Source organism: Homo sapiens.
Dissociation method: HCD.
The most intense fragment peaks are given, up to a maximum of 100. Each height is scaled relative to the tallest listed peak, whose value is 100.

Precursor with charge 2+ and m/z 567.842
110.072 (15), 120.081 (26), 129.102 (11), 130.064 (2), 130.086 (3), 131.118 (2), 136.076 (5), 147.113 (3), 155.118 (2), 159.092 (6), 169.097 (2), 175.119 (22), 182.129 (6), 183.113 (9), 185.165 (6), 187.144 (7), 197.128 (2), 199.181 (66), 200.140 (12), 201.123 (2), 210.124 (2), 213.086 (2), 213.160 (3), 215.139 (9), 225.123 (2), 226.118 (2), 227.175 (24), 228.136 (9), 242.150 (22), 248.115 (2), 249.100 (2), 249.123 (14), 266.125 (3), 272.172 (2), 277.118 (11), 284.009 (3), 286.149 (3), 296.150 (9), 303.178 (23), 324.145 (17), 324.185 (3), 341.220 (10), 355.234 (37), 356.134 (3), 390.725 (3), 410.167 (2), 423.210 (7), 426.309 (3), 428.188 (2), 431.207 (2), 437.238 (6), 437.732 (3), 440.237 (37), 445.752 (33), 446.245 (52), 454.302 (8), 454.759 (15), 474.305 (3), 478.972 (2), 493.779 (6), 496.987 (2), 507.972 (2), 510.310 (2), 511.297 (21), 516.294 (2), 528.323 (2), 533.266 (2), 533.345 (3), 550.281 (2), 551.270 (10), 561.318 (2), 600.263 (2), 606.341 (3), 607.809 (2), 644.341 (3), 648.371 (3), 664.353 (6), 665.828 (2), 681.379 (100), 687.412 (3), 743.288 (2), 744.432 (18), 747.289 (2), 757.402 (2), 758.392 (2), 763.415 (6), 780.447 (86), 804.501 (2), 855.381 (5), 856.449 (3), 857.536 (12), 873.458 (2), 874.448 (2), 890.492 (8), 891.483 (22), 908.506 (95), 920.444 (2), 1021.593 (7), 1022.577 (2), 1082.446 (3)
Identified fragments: 175.119 is y1 +R, 303.178 is y2 +Q, 440.237 is y3 +H, 681.379 is y5 +LQ, 780.447 is y6 +V, 390.725 is y6++, 908.506 is y7 +Q, 454.759 is y7++, 1021.593 is y8 +L, 511.297 is y8++, 227.175 is b2 +LL, 355.234 is b3 +Q, 454.302 is b4 +V, 286.149 is y2-NH3, 423.210 is y3-NH3, 550.281 is y4-H2O, 551.270 is y4-NH3, 664.353 is y5-NH3, 763.415 is y6-NH3, 891.483 is y7-NH3, 446.245 is y7-NH3++, 199.181 is a2, 426.309 is a4, 185.165 is internal VL-CO, 200.140 is internal QV-CO, 213.160 is internal VL, 228.136 is internal QV, 242.150 is internal LQ, 266.125 is internal QH, 341.220 is internal LQV, 110.072 is immonium H
Possible peptides:
1. LLQVLQHQR (almost certain)
Modified residues: none
Formula: C50H87N17O13
Theoretical neutral mass: 1133.6669 Da
Explained intensity: 69%
Protein match: Tetratricopeptide repeat protein 4 (TTC4, O95801)
Organism: Homo sapiens
Observed mass: 1133.669 Da
Residues the ladder does not order: L5-Q6